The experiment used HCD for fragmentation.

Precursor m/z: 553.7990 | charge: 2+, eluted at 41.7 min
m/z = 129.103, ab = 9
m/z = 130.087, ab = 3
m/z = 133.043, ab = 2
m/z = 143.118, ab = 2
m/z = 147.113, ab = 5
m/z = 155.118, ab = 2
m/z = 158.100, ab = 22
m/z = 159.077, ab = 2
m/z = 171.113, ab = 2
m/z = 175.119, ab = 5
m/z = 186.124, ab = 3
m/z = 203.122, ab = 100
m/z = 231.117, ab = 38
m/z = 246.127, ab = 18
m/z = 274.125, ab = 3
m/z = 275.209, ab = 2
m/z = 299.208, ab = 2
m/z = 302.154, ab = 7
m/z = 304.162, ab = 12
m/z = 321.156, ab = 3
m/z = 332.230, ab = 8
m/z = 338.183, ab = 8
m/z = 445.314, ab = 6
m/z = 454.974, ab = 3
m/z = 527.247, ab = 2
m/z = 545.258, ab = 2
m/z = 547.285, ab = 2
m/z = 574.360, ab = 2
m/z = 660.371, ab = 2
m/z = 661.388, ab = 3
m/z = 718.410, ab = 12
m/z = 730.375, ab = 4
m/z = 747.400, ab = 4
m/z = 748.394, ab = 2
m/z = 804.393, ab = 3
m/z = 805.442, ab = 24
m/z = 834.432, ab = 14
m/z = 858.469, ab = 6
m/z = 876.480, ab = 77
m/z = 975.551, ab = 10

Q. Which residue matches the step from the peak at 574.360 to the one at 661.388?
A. The distance between the peaks is 87.028, which fits the residue mass of serine (S), 87.032.

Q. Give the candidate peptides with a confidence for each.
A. MVASGSELGKK (confident)

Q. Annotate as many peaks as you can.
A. 203.122 [a2]; 876.480 [y9]; 231.117 [b2]; 805.442 [y8]; 718.410 [y7]; 975.551 [y10]; 129.103 [y1-H2O]; 332.230 [y3]; 302.154 [b3]; 858.469 [y9-H2O]; 445.314 [y4]; 147.113 [y1]; 186.124 [int. GK]; 661.388 [y6]; 130.087 [y1-NH3]; 171.113 [int. VA]; 275.209 [y2]; 159.077 [int. AS]; 574.360 [y5]; 143.118 [int. VA-CO]; 299.208 [int. LGK]

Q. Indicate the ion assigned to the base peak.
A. The ion a2 accounts for m/z 203.122: the first 2 residues (MV), charge 1+, minus CO.

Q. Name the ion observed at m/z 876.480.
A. m/z 876.480 is assigned as y9, that is, the last 9 residues (ASGSELGKK), charge 1+.

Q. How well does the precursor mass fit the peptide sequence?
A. Expected m/z 553.7973; deviation +3.0 ppm.